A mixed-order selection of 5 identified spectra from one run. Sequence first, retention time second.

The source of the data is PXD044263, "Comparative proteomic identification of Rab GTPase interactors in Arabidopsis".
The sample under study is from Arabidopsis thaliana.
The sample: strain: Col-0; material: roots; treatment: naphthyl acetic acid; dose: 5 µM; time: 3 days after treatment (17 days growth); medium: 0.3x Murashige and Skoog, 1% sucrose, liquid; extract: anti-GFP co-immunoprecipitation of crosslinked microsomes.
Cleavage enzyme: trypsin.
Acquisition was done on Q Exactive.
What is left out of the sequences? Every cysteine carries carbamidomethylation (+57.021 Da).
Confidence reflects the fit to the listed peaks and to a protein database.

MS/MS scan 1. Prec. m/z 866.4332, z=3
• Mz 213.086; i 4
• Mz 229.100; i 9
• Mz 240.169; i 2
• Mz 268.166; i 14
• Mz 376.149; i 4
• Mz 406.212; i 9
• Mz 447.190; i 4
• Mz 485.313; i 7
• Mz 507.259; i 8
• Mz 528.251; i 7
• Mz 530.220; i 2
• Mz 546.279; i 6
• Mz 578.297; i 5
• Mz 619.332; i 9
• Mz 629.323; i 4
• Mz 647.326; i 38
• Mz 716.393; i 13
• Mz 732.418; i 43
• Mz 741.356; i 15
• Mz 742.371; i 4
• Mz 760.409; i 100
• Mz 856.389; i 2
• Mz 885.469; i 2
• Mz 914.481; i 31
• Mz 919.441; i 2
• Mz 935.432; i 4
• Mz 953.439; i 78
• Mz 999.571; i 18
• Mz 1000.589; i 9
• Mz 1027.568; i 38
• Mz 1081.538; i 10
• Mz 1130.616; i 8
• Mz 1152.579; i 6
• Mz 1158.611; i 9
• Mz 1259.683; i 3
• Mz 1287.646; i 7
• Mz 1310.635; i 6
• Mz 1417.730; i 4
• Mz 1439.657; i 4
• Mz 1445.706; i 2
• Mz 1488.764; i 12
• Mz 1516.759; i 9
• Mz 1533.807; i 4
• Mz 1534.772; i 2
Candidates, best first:
- RQFNTIPGLMEGTAKPDYATCVK (near certain, 99%)
Marked peaks:
213.086  internal-PD
268.166  internal-IPG
376.149  internal-PDY
406.212  y3
447.190  internal-PDYA
507.259  y4
528.251  internal-PGLME
546.279  b4
578.297  y5
619.332  a5
629.323  b5-H2O
647.326  b5
732.418  a6
741.356  y6
760.409  b6
856.389  y7
914.481  b8
919.441  y17²⁺
935.432  y8-H2O
953.439  y8
999.571  a9
1027.568  b9
1081.538  y9
1130.616  a10
1152.579  y10
1158.611  b10
1287.646  b11
1310.635  y12
1417.730  a13
1445.706  b13
1488.764  a14
1516.759  b14
Retention time: 57.1 min

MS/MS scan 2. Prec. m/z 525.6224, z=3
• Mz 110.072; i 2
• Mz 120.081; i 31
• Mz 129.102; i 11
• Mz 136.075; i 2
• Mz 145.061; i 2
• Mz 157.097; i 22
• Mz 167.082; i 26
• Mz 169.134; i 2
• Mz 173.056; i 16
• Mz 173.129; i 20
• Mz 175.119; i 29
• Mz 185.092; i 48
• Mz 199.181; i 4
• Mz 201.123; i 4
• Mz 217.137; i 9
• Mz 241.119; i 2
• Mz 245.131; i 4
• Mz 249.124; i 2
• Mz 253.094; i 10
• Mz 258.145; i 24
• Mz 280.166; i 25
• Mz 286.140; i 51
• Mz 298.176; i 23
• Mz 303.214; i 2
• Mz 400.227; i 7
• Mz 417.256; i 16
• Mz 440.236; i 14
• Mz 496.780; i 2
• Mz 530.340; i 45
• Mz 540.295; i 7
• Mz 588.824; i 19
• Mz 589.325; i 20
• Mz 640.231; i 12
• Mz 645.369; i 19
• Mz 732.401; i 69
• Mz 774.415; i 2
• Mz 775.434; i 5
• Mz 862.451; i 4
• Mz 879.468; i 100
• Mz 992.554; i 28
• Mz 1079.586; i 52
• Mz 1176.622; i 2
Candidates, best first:
- DGLLPSIFSDINKR (near certain, 99%)
Marked peaks:
120.081  imm. F
145.061  a2
157.097  internal-PS-CO
167.082  internal-PS-H2O
173.056  b2
173.129  internal-SI-CO
175.119  y1
185.092  internal-PS
201.123  internal-SI
258.145  a3
280.166  internal-LPS-H2O
286.140  b3
298.176  internal-LPS
303.214  y2
400.227  y3-NH3
417.256  y3
440.236  y7²⁺
496.780  y8²⁺
530.340  y4
540.295  y9²⁺
588.824  y10²⁺
589.325  y10²⁺ 13C
645.369  y5
732.401  y6
879.468  y7
992.554  y8
1079.586  y9
Retention time: 78.7 min

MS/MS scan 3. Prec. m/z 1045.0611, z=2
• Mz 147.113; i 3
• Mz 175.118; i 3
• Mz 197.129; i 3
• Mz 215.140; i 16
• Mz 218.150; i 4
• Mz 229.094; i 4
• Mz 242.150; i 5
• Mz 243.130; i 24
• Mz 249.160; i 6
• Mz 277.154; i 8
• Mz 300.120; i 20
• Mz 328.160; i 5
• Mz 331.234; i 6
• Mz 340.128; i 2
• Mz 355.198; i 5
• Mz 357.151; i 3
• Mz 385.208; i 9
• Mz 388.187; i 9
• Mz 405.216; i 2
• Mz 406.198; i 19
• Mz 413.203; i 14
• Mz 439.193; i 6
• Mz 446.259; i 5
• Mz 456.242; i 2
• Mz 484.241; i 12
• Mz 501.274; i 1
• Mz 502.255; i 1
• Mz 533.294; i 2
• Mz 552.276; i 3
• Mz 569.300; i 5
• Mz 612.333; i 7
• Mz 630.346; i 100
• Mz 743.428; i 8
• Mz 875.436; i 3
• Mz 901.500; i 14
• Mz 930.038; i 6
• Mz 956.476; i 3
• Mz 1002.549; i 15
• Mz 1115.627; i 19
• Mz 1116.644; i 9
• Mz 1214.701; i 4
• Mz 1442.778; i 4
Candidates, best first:
- ELYLQNNVLTGTIPSDLAK (near certain, 99%)
Marked peaks:
147.113  y1
215.140  a2
218.150  y2
229.094  internal-NN
242.150  internal-LQ
249.160  internal-LY-CO
277.154  internal-LY
300.120  internal-PSD
328.160  internal-NNV
331.234  y3
357.151  internal-QNN
388.187  b3-H2O
405.216  internal-YLQ
406.198  b3
413.203  internal-IPSD
446.259  y4
484.241  internal-PSDLA
501.274  b4-H2O
533.294  y5
612.333  y6-H2O
630.346  y6
743.428  y7
875.436  b7
901.500  y9
956.476  b8-H2O
1002.549  y10
1115.627  y11
1214.701  y12
1442.778  y14
Retention time: 77.7 min

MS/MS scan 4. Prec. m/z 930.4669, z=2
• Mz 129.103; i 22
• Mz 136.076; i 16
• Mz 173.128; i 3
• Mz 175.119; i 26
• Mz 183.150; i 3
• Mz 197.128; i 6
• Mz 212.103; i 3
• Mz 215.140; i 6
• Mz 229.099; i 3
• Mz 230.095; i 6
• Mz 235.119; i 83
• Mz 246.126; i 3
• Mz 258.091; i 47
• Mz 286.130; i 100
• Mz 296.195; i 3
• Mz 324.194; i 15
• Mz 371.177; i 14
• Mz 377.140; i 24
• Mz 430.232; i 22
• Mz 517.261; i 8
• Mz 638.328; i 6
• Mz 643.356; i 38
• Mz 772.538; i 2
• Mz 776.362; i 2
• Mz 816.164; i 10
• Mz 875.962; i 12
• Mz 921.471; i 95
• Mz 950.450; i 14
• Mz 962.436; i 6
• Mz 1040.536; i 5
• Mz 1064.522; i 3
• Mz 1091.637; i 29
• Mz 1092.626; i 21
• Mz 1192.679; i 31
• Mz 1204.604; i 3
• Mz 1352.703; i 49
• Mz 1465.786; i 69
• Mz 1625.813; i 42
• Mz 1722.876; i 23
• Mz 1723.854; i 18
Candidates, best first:
- HPCICTGLGLLYNVSR (near certain, 99%)
Marked peaks:
136.076  imm. Y
175.119  y1
230.095  internal-PC-CO
235.119  b2
258.091  internal-PC
371.177  internal-PCI
377.140  b3-H2O
638.328  y5
921.471  prec-H2O²⁺
1091.637  y10
1192.679  y11
1204.604  b11-H2O
1352.703  y12
1465.786  y13
1625.813  y14
1722.876  y15
Retention time: 67.5 min

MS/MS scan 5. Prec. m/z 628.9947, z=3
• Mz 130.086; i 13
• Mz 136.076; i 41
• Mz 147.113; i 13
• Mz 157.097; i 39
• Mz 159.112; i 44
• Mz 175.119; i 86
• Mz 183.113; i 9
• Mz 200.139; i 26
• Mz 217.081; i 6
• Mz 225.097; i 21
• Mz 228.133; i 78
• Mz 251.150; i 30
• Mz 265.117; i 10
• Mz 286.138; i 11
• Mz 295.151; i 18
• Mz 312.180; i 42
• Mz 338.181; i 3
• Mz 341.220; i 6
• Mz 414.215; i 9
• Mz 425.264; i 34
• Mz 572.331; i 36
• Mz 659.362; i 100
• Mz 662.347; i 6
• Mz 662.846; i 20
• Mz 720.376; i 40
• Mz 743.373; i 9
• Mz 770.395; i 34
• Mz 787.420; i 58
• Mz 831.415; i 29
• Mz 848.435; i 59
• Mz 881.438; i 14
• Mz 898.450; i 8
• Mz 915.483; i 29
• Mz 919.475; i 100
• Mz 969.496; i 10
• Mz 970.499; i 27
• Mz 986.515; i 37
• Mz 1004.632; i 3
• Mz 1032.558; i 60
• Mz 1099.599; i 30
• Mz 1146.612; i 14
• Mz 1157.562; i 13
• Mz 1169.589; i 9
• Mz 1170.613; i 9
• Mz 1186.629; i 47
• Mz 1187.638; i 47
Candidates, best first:
- GVEYLHSLAQQSFIHR (near certain, 99%)
Marked peaks:
136.076  imm. Y
157.097  b2
175.119  y1
225.097  internal-HS
251.150  internal-LH
286.138  b3
295.151  y2-NH3
312.180  y2
338.181  internal-LHS
414.215  internal-YLH
425.264  y3
572.331  y4
659.362  y5
662.347  y11²⁺
770.395  y6-NH3
787.420  y6
881.438  b8-H2O
898.450  y7-NH3
915.483  y7
969.496  y8-NH3
970.499  b9
986.515  y8
1099.599  y9
1169.589  y10-NH3
1186.629  y10
1187.638  y10 13C
Retention time: 57.8 min